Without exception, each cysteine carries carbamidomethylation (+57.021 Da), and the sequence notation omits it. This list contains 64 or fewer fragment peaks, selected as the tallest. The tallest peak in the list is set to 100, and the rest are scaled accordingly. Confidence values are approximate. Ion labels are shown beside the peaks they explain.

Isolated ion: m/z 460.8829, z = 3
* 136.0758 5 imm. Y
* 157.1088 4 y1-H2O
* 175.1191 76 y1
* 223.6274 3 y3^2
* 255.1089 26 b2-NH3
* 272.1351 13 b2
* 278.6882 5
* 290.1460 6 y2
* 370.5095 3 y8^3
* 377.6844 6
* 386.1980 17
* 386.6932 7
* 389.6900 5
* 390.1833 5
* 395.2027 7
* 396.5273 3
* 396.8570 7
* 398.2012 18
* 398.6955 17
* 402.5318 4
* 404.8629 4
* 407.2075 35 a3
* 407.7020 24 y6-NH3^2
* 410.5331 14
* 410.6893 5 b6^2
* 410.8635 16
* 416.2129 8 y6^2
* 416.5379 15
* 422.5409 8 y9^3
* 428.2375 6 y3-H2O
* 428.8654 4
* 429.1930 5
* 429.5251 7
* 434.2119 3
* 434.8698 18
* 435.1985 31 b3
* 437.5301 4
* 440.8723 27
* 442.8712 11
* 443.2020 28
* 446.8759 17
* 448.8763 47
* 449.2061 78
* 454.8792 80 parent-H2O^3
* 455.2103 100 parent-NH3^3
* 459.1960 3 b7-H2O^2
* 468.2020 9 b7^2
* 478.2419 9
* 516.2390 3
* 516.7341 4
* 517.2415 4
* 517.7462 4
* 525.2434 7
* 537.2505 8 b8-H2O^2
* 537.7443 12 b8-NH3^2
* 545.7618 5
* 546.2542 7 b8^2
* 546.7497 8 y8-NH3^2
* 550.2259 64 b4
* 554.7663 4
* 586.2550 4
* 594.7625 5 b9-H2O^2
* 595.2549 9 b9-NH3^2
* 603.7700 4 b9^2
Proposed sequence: DRYDNRDRDR (prob. 0.99)
Molecular formula: C53H85N23O21
Monoisotopic mass: 1379.6290 Da
Error: -1.6 ppm
Backbone bonds with an ion: 8 of 9
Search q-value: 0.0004
Neutral mass: 1379.627 Da
Residues the ladder does not order: N5-R6

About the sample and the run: The sample material stems from Trichoplusia ni. Proteins were digested with Asp-N. Spectra were recorded on Orbitrap Exploris 480 using HCD fragmentation.